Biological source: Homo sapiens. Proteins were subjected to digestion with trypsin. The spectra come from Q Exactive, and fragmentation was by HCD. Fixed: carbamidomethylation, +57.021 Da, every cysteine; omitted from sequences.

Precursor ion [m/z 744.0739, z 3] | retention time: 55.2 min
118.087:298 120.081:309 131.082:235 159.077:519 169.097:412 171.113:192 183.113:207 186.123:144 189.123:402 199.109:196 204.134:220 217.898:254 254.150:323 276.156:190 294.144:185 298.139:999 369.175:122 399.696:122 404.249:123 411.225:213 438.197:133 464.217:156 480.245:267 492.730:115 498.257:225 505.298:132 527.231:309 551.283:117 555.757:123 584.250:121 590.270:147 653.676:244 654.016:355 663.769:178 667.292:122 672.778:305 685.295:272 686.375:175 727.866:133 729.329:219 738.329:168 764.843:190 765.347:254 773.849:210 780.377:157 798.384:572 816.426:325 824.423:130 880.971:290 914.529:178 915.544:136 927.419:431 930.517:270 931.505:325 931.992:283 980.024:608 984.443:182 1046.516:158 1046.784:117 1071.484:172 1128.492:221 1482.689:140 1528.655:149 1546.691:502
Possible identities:
  ASLPTLGFTH[Oxidation]FQPAQLTTVGK (confidence 30%)
  ASLPTLGFTHFQP[Oxidation]AQLTTVGK (confidence 5%)
Same sequence; the site is what is uncertain.
Ions assigned, taking the likeliest candidate: y2 204.134 | y4 404.249 | y5 505.298 | y9 914.529 | y15 2+ 824.423 | y16 2+ 880.971 | y17 2+ 931.505 | y18 2+ 980.024 | b2 159.077 | y2-H2O 186.123 | b3-H2O 254.150 | a2 131.082 | immonium F 120.081